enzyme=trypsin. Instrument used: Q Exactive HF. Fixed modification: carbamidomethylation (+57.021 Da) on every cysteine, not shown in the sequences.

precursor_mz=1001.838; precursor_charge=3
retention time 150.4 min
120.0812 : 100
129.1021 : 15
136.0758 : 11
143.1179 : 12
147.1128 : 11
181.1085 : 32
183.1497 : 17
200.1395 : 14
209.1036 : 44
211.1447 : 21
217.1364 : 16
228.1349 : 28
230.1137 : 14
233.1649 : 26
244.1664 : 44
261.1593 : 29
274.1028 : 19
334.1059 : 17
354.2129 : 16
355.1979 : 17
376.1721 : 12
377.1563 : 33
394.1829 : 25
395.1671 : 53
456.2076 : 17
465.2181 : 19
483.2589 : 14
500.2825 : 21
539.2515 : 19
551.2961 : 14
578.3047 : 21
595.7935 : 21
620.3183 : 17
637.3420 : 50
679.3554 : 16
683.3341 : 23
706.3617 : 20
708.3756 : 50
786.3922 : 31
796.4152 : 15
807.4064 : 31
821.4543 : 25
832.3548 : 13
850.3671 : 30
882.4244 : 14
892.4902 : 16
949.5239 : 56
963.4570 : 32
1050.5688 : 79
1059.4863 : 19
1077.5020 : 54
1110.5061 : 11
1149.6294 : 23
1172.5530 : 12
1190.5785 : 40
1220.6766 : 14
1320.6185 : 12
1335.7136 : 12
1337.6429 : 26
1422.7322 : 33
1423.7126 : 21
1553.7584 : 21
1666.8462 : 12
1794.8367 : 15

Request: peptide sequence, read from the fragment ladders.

The neutral mass calculated from the precursor m/z 1001.838 and charge 3+ is 3002.492 Da.

Stepping through the y ions from the C-terminus, beginning from water plus a proton (19.018):
y1 147.1128: +128.0950 = K
y2 244.1664: +97.0536 = P
y4 500.2825: +256.1161 = a gap consistent with Q + Q
y5 637.3420: +137.0595 = H
y6 708.3756: +71.0336 = A
y7 821.4543: +113.0787 = L/I
y8 892.4902: +71.0359 = A
y9 949.5239: +57.0337 = G
y10 1050.5688: +101.0449 = T
y11 1149.6294: +99.0606 = V
y12 1220.6766: +71.0472 = A
y13 1335.7136: +115.0370 = D
y14 1422.7322: +87.0186 = S
y15 1553.7584: +131.0262 = M
y16 1666.8462: +113.0878 = L/I
From the last y ion to the whole peptide (MH+): 1336.65 = a gap, left open

In the b series, reading runs from the N-terminus and begins at a proton (1.007):
b 395.1671: +394.1598 = a gap, left open
b 850.3671: +455.2000 = a gap, left open
b 963.4570: +113.0899 = L/I
b 1077.5020: +114.0450 = N
b 1190.5785: +113.0765 = L/I
b 1337.6429: +147.0644 = F

These singly charged ions give only part of the sequence: [394.1598 Da][455.2000 Da]LNLFLMSDAVTGALAH[256.1161 Da]PK. I and L are not distinguished.

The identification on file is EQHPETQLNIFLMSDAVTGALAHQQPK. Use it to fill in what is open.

- EQH: calculated 394.160, observed 394.1598
- PETQ: calculated 455.202, observed 455.2000
- QQ: calculated 256.117, observed 256.1161
Calculated mass 3002.492 Da; observed 3002.492 Da.

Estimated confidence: 0.99
Labelled peaks: F immonium at 120.0812; y1-H2O+ at 129.1021; y1+ at 147.1128; internal AH-CO at 181.1085; internal LN-CO at 200.1395; internal AH at 209.1036; internal LN at 228.1349; a2+ at 230.1137; internal IF-CO at 233.1649; y2+ at 244.1664; internal IF at 261.1593; internal SDA at 274.1028; internal MSD at 334.1059; y3-H2O+ at 354.2129; y3-NH3+ at 355.1979; b3-H2O+ at 377.1563; internal HQQ at 394.1829; b3+ at 395.1671; internal PETQ at 456.2076; internal AHQQ at 465.2181; y4-NH3+ at 483.2589; y4+ at 500.2825; b9++ at 539.2515; b10++ at 595.7935; y5-NH3+ at 620.3183; y5+ at 637.3420; internal PETQLN at 683.3341; y6+ at 708.3756; y7+ at 821.4543; b7-H2O+ at 832.3548; b7+ at 850.3671; y8+ at 892.4902; y9+ at 949.5239; b8+ at 963.4570; y10+ at 1050.5688; b9-H2O+ at 1059.4863; b9+ at 1077.5020; y11+ at 1149.6294; b10-H2O+ at 1172.5530; b10+ at 1190.5785; y12+ at 1220.6766; b11-NH3+ at 1320.6185; y13+ at 1335.7136; b11+ at 1337.6429; y14+ at 1422.7322; y15+ at 1553.7584; y16+ at 1666.8462